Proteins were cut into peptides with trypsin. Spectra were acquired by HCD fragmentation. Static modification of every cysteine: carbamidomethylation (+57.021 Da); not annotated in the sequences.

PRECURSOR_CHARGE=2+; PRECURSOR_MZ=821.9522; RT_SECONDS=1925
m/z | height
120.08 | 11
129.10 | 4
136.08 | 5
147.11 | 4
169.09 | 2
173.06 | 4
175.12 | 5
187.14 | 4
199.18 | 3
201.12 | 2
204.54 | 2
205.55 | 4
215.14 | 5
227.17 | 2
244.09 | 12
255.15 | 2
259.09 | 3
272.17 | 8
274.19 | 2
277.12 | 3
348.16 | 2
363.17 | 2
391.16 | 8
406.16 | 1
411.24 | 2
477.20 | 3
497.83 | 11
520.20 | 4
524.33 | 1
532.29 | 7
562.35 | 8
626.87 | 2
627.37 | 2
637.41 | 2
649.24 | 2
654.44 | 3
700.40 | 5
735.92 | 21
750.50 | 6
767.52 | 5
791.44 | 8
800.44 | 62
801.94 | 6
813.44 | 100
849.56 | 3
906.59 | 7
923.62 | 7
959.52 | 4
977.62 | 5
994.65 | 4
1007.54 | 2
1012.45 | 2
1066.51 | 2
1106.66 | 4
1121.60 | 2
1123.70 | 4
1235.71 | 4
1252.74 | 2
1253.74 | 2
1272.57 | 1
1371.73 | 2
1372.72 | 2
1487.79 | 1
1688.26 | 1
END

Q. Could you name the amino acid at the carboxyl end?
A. Arginine [R].

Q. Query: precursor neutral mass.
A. The neutral mass is 1641.890 Da, from (m/z − 1.00728) × 2.

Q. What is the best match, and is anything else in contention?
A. [Carbamyl]-EAFEEAGVLLLRPR [99%]

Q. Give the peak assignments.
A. imm(F) (120.08); b1 (173.06); y1 (175.12); int LL-CO (199.18); int LL (227.17); b2 (244.09); y2-NH3 (255.15); int EE (259.09); y2 (272.17); int FE (277.12); int AFE (348.16); a3 (363.17); b3 (391.16); int FEE (406.16); y3-NH3 (411.24); int AFEE (477.20); y9++ (497.83); b4 (520.20); y4-NH3 (524.33); y10++ (562.35); y11++ (626.87); y11++ iso1 (627.37); y5-NH3 (637.41); b5 (649.24); y5 (654.44); y12++ (700.40); y13++ (735.92); y6-NH3 (750.50); y6 (767.52); precursor-NH3++ (813.44); y7-NH3 (849.56); y8-NH3 (906.59); y8 (923.62); y9-NH3 (977.62); y9 (994.65); y10-NH3 (1106.66); y10 (1123.70); y11-NH3 (1235.71); y11 (1252.74); y11 iso1 (1253.74); b12 (1371.73)

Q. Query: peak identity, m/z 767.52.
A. m/z 767.52 corresponds to y6, i.e. the last 6 residues (LLLRPR), charge 1+.

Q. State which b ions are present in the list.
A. b1, b2, b3, b4, b5 and b12.